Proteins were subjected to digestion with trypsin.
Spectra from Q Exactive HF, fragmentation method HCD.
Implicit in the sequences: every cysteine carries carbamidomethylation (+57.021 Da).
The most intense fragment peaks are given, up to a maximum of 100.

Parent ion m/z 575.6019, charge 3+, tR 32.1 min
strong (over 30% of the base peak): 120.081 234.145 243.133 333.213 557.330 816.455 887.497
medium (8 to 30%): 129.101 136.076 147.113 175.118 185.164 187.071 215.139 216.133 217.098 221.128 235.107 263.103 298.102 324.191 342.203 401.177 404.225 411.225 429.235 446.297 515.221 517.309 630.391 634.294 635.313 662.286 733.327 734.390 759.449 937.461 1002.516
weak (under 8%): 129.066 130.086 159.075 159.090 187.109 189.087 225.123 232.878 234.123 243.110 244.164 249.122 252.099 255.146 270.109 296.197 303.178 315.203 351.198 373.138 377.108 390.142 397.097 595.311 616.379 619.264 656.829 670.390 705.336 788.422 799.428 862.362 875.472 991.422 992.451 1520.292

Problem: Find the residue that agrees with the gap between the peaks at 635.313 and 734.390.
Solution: The gap amounts to 99.077; the matching residue is valine (V) at residue mass 99.068.

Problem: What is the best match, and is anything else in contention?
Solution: REDNFAEEVM(ox)NQVK
Match confidence: 99%

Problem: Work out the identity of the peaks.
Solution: y1 at 147.113; y5 at 635.313; y6 at 734.390; b3 at 401.177; b4 at 515.221; b5 at 662.286; b6 at 733.327; b7 at 862.362; b8 at 991.422; b10(2+) at 619.264; y1-H2O at 129.101; y1-NH3 at 130.086; y6-CH4SO at 670.390; y7-CH4SO at 799.428; a5 at 634.294; a6 at 705.336; immonium F at 120.081